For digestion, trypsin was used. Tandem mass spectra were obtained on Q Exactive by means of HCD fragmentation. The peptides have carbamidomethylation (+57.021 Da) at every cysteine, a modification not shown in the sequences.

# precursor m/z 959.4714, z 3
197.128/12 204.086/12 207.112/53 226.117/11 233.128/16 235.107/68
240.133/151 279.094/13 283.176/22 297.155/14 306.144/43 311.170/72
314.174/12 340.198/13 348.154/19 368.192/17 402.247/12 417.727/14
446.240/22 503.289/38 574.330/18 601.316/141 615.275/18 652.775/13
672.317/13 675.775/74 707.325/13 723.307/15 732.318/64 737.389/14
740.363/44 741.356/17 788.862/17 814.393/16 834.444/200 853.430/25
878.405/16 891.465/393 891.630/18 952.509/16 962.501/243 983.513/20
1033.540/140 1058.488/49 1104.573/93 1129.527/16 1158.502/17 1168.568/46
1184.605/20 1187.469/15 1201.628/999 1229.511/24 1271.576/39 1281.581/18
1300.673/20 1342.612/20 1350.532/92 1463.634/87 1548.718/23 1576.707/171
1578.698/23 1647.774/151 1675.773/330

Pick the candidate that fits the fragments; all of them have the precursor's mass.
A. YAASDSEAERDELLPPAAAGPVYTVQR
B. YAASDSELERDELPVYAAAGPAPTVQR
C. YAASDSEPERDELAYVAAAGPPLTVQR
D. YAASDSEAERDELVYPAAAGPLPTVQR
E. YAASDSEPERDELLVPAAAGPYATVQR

YAASDSEPERDELLVPAAAGPYATVQR, option E.

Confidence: 0.99
Fragment annotation:
y3 402.247
y4 503.289
y5 574.330
y6 737.389
y7 834.444
y7 2+ 417.727
y8 891.465
y8 2+ 446.240
y9 962.501
y10 1033.540
y11 1104.573
y12 1201.628
y12 2+ 601.316
b2 235.107
b3 306.144
b12 1350.532
b12 2+ 675.775
b13 1463.634
b13 2+ 732.318
b14 1576.707
b14 2+ 788.862
b15 1675.773
y12-NH3 1184.605
b13-H2O 2+ 723.307
b16-NH3 2+ 878.405
a2 207.112
a14 1548.718
a15 1647.774
int(VP) 197.128
int(AGP) 226.117
int(PAA) 240.133
int(AAGP) 297.155
int(PAAA) 311.170
int(PAAAG) 368.192